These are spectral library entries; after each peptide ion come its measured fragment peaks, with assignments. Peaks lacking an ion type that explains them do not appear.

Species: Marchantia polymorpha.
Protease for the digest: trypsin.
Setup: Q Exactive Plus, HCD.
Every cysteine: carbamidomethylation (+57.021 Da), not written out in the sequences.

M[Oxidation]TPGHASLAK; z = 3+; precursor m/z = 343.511
110.0714	34	Imm-H
129.1021	100	y1-H2O
130.0862	39	y1-NH3
147.1125	55	y1
201.1219	9	y2-NH3
218.1488	14	y2
260.8157	14	y8³⁺
313.6834	17	y6²⁺
390.7209	50	y8²⁺
418.2644	9	y4
489.3029	15	y5
683.3881	11	y7
Confidence: confident

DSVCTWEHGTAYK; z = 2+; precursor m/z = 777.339
129.1019	27	y1-H2O
130.0861	25	y1-NH3
133.0430	28	Imm-C(cam)
136.0753	25	Imm-Y
147.1127	44	y1
175.0713	17	a2
203.0664	35	b2
284.1241	100	b3-H2O
302.1339	17	b3
310.1749	29	y2
381.2104	14	y3
462.1692	12	b4
539.2815	39	y5
626.7760	51	y10²⁺
676.3311	60	y6
719.8241	18	y12²⁺
787.3623	9	y7-H2O
805.3782	23	y7
991.4603	49	y8
1015.3970	13	b8
1074.5006	14	y9-H2O
1092.5156	79	y9
1244.4841	14	b11
1252.5392	67	y10
Confidence: confident

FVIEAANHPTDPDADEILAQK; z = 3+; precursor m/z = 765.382
101.0709	3	Imm-Q
110.0712	5	Imm-H
120.0807	72	Imm-F
129.1019	4	y1-H2O
130.0861	2	y1-NH3
147.1125	6	y1
185.1645	3	int(VI-CO)
200.1022	2	int(AQ)
213.1587	2	int(VI)
215.1386	8	int(IE-CO)
219.1485	100	a2
243.1330	12	int(IE)
247.1434	58	b2
252.1090	3	int(NH)
257.1602	5	y2-H2O
258.1438	6	y2-NH3
275.1701	8	y2
314.1696	3	int(IEA)
323.1433	3	int(ANH)
346.2073	14	y3
360.2276	4	b3
394.1817	4	int(AANH)
399.1505	2	int(DPDA)
459.2912	11	y4
550.2843	4	y10²⁺
572.3762	4	y5
701.4186	5	y6
706.8479	4	y13²⁺
775.3743	5	y14²⁺
816.4468	4	y7
832.4008	3	y15²⁺
867.9225	4	y16²⁺
887.4824	6	y8
894.9214	3	y17-NH3²⁺
903.4354	19	y17²⁺
958.9493	5	y18-H2O²⁺
959.4520	6	y18-NH3²⁺
967.9558	19	y18²⁺
1015.9873	4	y19-NH3²⁺
1024.4989	34	y19²⁺
1074.0302	3	y20²⁺
1099.5597	20	y10
1214.5803	2	y11
1412.6868	20	y13
Confidence: confident

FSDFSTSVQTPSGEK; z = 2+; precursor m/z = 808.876
101.0709	6	Imm-Q
120.0806	100	Imm-F
129.1024	15	y1-H2O
147.1128	12	y1
207.1121	21	a2
217.0969	9	b2-H2O
228.1339	16	int(VQ)
235.1068	38	b2
263.1022	7	int(DF)
332.1222	43	b3-H2O
343.1591	7	int(TPSG)
350.1336	80	b3
371.1527	9	int(PSGE)
437.1638	6	int(SDFS)
469.2078	26	a4
497.2075	9	b4
508.2569	7	y10-H2O²⁺
517.2621	100	y5
618.3090	40	y6
729.3388	22	y7-NH3
746.3646	39	y7
845.4333	26	y8
914.4473	8	y9-H2O
932.4636	63	y9
1033.5184	50	y10
1102.5234	13	y11-H2O
1120.5427	76	y11
1267.6084	14	y12
1382.6272	9	y13
Confidence: confident

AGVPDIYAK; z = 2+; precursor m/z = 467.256
101.0714	9	a2
129.0661	15	b2
129.1024	20	y1-H2O
130.0863	16	y1-NH3
136.0756	9	Imm-Y
147.1127	30	y1
169.1337	3	int(VP-CO)
185.0925	5	int(PD-CO)
197.1285	19	int(VP)
200.1393	6	a3
201.1234	2	y2-NH3
213.0869	23	int(PD)
218.1498	9	y2
228.1343	12	b3
326.1709	28	int(PDI)
353.6920	69	y6²⁺
381.2130	20	y3
392.1832	3	int(DIY)
489.2343	12	int(PDIY)
494.2972	23	y4
560.2703	9	int(PDIYA)
609.3244	19	y5
688.3644	2	y6-H2O
706.3768	100	y6
862.4651	3	y8
Confidence: confident

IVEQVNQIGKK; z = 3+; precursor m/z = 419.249
101.0712	23	Imm-Q
102.0553	29	Imm-E
129.1021	59	y1-H2O
130.0862	24	y1-NH3
147.1126	44	y1
185.1645	100	a2
213.1592	27	b2
332.2284	30	y3
339.1665	9	int(VEQ-H2O)
357.1756	13	int(VEQ)
445.3133	18	y4
449.2646	17	y8-NH3²⁺
457.7778	9	y8²⁺
513.2896	38	y9-H2O²⁺
522.2967	20	y9²⁺
556.3494	8	y5-NH3
571.8336	20	y10²⁺
665.3625	10	b6-H2O
670.3884	8	y6-NH3
687.4128	36	y6
786.4803	35	y7
897.5151	8	y8-NH3
914.5437	13	y8
Confidence: confident